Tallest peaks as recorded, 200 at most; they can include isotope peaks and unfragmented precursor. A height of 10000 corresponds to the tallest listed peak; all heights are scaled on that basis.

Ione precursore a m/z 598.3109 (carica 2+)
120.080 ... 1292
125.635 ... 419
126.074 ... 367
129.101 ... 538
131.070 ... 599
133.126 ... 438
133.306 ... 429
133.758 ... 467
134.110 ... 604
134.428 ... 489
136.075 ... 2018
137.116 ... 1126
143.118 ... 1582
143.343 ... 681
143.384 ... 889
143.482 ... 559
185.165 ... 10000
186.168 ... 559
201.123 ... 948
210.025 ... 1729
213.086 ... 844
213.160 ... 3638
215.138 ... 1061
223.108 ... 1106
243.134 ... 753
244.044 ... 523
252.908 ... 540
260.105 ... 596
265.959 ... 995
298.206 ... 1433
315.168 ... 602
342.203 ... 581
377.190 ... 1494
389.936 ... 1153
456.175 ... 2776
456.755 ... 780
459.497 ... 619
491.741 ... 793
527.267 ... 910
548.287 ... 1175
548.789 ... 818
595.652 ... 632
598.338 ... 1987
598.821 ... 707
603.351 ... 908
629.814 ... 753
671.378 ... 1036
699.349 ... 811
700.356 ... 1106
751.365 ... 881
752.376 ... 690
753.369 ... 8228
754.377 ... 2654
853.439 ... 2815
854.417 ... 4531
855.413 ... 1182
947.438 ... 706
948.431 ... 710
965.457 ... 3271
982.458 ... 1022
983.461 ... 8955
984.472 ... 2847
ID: VIETPENDFK[Label:2H(4)]
Est. probability: 0.99
Also possible: nothing close
Calculated mass: 1194.6070 Da | Error: +0.2 ppm | Explained intensity: 59% | Bond coverage: 4 of 9 | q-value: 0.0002 | From protein: Nuclear speckle splicing regulatory protein 1 (NSRP1, Q9H0G5) | Neutral mass: 1194.607 Da | Residues whose order the peaks leave open: V1-I2, P5-D8, F9-K10
Fragment ions:
- 120.080: immonium F
- 133.126: y1-H2O+
- 134.110: y1-NH3+
- 185.165: a2+
- 186.168: a2+ 13C
- 213.160: b2+
- 215.138: internal-IE-CO
- 243.134: internal-IE
- 298.206: y2+
- 342.203: b3+
- 377.190: y6++
- 456.175: internal-PEND
- 753.369: y6+
- 754.377: y6+ 13C
- 854.417: y7+
- 855.413: y7+ 13C
- 965.457: y8-H2O+
- 983.461: y8+
- 984.472: y8+ 13C

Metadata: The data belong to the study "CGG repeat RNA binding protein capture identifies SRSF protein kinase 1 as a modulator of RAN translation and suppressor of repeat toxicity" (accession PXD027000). Sample source (organism): Homo sapiens. The study captures proteins bound to CGG repeat RNA inside cells to find regulators of repeat-associated non-AUG (RAN) translation in FXTAS. HEK293T cells were SILAC-labelled, with light cells expressing a PP7-tagged AUG-nLuc control RNA, medium cells a CGG100 repeat RNA and heavy cells a GGGGCC70 repeat RNA. Tagged RNAs were pulled down via FLAG-tagged PP7 coat protein under basal conditions or after thapsigargin-induced stress, in two independent experiments. Peptides were generated by digestion with trypsin. The measurements used Orbitrap Fusion as the mass spectrometer and HCD for fragmentation.